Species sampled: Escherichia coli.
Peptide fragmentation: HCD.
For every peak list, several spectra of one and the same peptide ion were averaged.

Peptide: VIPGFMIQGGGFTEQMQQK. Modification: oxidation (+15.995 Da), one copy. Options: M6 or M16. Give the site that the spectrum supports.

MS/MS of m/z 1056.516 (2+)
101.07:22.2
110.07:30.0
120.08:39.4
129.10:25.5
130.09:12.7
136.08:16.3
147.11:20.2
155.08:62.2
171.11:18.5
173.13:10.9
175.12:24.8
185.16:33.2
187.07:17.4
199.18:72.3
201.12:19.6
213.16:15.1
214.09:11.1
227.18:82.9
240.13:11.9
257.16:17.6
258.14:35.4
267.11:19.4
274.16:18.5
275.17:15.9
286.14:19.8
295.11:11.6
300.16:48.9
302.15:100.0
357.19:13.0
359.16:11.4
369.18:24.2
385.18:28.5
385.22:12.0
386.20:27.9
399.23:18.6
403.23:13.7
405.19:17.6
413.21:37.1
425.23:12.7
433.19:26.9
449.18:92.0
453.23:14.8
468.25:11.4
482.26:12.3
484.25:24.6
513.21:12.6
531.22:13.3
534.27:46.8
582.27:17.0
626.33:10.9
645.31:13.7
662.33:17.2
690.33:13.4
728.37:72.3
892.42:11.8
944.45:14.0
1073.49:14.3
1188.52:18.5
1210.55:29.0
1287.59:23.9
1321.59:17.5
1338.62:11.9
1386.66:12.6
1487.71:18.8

M6 carries the modification: VIPGFM(ox)IQGGGFTEQMQQK. M6 fits y4+ at 534.27, y5+ at 662.33 and y11+ at 1210.55; the alternative, M16, fails to.

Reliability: 0.99
Assigned peaks:
- y1+, 147.11
- y2+, 275.17
- y3+, 403.23
- y4+, 534.27
- y5+, 662.33
- y7+, 892.42
- y11+, 1210.55
- y12+, 1338.62
- b2+, 213.16
- y1-H2O+, 129.10
- y1-NH3+, 130.09
- y2-H2O+, 257.16
- y2-NH3+, 258.14
- y3-H2O+, 385.22
- y3-NH3+, 386.20
- y5-NH3+, 645.31
- y12-NH3+, 1321.59
- a2+, 185.16
- int. PGF, 302.15
- int. TEQ, 359.16
- int. PGFM(ox), 449.18
- int. PGFM(ox)IQ, 690.33
- imm. Q, 101.07
- imm. F, 120.08